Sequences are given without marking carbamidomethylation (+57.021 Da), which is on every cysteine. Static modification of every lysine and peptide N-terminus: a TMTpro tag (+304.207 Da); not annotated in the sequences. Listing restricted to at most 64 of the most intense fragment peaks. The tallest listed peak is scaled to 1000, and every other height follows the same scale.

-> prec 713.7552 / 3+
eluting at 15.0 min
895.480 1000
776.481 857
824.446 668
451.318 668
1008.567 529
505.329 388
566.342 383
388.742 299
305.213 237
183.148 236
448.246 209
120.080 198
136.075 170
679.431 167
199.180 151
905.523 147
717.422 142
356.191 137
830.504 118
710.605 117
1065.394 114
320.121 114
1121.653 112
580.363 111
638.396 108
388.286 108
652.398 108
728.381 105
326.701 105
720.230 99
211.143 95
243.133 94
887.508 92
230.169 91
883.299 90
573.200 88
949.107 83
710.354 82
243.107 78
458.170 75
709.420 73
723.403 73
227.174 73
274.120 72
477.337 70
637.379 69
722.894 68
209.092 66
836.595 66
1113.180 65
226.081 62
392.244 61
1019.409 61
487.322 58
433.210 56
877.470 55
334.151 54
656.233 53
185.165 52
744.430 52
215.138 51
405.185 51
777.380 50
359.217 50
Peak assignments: 120.080 [imm. F], 183.148 [internal PL-CO], 199.180 [internal LL-CO], 211.143 [internal PL], 215.138 [internal IE-CO], 227.174 [internal LL], 243.133 [internal IE], 305.213 [intact tag], 320.121 [internal FGD], 388.742 [y4++], 392.244 [b1], 433.210 [internal IFGD], 451.318 [y1], 477.337 [a2], 487.322 [b2-H2O], 505.329 [b2], 566.342 [y2], 652.398 [b3], 679.431 [y3], 709.420 [b4], 744.430 [y11++], 776.481 [y4], 824.446 [b5], 877.470 [b6-H2O], 887.508 [y5-H2O], 895.480 [b6], 905.523 [y5], 1008.567 [b7], 1121.653 [b8]
Likeliest peptide: SIFGDALLIEPLDK
Estimated confidence: very high
Molecular formula: C87[13C]14H165N17[15N]4O28
Calculated monoisotopic mass: 2138.2484 Da
Share of listed intensity explained: 69%
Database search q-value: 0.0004
Protein match: 1-phosphatidylinositol 4,5-bisphosphate phosphodiesterase beta-3 (PLCB3, Q01970)
Protein's organism: Homo sapiens
Measured neutral mass: 2138.244 Da

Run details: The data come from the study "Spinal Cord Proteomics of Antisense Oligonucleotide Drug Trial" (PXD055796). The material is from Homo sapiens. The sample: run type: fraction series; material: spinal cord tissue; extract: high-pH reversed-phase peptide fraction; fraction: 05. Protease for the digest: trypsin. Mass spectrometer: Orbitrap Astral. Fragmentation method: HCD.